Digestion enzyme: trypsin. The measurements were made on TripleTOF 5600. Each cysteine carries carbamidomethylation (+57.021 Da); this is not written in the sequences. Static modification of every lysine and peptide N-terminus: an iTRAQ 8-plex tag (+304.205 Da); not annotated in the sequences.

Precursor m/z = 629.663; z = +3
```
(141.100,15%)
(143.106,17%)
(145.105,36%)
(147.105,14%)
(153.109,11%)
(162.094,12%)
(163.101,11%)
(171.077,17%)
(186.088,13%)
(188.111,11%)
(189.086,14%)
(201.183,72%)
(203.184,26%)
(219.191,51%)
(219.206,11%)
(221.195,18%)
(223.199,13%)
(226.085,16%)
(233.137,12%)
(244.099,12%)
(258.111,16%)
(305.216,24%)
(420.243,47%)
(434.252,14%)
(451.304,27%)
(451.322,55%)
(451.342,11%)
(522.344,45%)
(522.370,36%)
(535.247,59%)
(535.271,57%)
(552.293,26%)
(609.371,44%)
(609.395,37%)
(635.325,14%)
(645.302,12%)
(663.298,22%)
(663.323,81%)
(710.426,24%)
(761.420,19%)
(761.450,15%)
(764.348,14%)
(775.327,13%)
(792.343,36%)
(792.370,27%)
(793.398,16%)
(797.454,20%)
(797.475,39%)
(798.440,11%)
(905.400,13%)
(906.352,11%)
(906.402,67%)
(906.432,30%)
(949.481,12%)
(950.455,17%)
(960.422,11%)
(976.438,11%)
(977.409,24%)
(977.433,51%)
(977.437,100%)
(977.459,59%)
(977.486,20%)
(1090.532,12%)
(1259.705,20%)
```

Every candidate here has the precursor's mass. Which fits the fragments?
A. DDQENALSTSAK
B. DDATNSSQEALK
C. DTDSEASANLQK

(A)
The counts of b and y ions that match are 11 for A, 3 for B and 2 for C.

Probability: 0.99
Matched peaks: 305.216 tag ion, 420.243 b1, 451.322 y1, 535.271 b2, 609.395 y3, 635.325 a3, 645.302 b3-H2O, 663.323 b3, 710.426 y4, 775.327 b4-NH3, 792.370 b4, 797.475 y5, 906.402 b5, 960.422 b6-NH3, 977.437 b6, 1090.532 b7